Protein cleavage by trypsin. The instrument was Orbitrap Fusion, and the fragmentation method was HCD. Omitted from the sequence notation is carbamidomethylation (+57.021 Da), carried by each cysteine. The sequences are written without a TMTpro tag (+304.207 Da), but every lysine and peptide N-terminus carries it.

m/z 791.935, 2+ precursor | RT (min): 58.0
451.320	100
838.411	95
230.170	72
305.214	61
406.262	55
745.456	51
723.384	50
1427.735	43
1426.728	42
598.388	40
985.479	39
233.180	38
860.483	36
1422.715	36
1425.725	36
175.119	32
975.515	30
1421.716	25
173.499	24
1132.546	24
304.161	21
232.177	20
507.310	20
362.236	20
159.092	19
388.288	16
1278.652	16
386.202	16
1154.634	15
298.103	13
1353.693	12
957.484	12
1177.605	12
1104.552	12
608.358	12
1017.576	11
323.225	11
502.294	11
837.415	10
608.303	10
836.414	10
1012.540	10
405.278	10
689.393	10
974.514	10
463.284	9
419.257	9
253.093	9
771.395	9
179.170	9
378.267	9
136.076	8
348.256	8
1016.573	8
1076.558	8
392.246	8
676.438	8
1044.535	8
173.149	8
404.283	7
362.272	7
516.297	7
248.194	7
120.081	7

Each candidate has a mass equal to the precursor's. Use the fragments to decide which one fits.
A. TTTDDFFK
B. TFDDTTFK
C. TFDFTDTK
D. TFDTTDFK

Candidate A.

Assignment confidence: 99%
Matched peaks:
mz,ion
451.320,y(1)
838.411,b(5)
305.214,tag ion
406.262,b(1)
745.456,y(3)
723.384,b(4)
598.388,y(2)
985.479,b(6)
860.483,y(4)
975.515,y(5)
1132.546,b(7)
507.310,b(2)
957.484,a(6)
1177.605,y(7)
1104.552,a(7)
608.358,b(3)
378.267,a(1)
1076.558,y(6)
120.081,imm(F)